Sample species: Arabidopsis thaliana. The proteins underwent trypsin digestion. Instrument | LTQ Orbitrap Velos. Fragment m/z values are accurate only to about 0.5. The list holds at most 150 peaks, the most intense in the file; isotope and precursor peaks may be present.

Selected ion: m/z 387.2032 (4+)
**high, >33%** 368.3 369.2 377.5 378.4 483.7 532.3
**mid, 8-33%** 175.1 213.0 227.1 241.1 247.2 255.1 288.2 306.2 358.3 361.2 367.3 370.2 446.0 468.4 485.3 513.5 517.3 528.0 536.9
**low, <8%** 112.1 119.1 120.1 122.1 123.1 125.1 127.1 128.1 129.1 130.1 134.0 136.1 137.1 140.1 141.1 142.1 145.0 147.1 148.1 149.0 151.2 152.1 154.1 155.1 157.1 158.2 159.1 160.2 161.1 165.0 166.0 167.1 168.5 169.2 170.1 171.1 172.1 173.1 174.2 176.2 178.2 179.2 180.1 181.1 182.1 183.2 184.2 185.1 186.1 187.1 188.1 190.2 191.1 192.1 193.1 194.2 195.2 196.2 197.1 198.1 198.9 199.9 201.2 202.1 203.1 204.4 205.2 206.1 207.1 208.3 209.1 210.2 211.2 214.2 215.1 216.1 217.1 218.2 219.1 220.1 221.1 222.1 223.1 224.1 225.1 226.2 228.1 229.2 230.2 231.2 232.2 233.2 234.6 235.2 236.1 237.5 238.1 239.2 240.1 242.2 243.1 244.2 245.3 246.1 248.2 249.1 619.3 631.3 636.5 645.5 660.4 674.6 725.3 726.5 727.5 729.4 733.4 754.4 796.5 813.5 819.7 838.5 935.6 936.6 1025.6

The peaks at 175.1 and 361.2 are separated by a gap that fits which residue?
A difference of 186.1 is observed; it matches tryptophan (W), residue mass 186.1.

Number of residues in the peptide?
13 amino acid residues.

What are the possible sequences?
PIRGPPDSDHIWR 0.98

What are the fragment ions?
- y1, 175.1
- a2, 183.2
- b2, 211.2
- b4 2+, 213.0
- y4 2+, 306.2
- b7-H2O 2+ or b10 3+, 358.3
- y2, 361.2
- b3 or b7 2+, 367.3
- y11 3+, 446.0
- b9 2+, 468.4
- y12 3+, 483.7
- y8 2+, 513.5
- b10-H2O 2+, 528.0
- b10 2+, 536.9

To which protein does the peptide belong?
Flowering time control protein FPA (FPA, Q8LPQ9), residues 430 to 442; number of other genes with the same peptide: 4.